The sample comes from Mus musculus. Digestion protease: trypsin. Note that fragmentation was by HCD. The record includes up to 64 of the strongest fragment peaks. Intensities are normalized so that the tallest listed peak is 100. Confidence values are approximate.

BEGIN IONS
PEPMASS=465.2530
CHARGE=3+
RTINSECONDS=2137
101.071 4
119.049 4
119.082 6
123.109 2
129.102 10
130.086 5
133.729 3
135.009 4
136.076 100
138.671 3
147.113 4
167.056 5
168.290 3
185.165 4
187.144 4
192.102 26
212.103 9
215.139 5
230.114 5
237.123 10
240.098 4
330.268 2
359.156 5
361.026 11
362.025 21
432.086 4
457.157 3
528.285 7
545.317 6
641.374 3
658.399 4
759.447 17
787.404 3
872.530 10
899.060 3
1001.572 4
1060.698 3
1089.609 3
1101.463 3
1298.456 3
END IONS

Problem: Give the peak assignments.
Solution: y1+ at 147.113 | y4+ at 545.317 | y5+ at 658.399 | y6+ at 759.447 | y7+ at 872.530 | y8+ at 1001.572 | y1-H2O+ at 129.102 | y1-NH3+ at 130.086 | y4-NH3+ at 528.285 | y5-NH3+ at 641.374 | a2+ at 237.123 | int. LT-CO at 187.144 | int. TQ-H2O at 212.103 | int. LT at 215.139 | int. TQ at 230.114 | int. TQE at 359.156 | imm Q at 101.071 | imm Y at 136.076

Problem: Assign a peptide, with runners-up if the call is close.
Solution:
1. YTQELTLNRQK (prob. 99%)

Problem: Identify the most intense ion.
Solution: Peak m/z 136.076 -> imm Y: the immonium ion of tyrosine.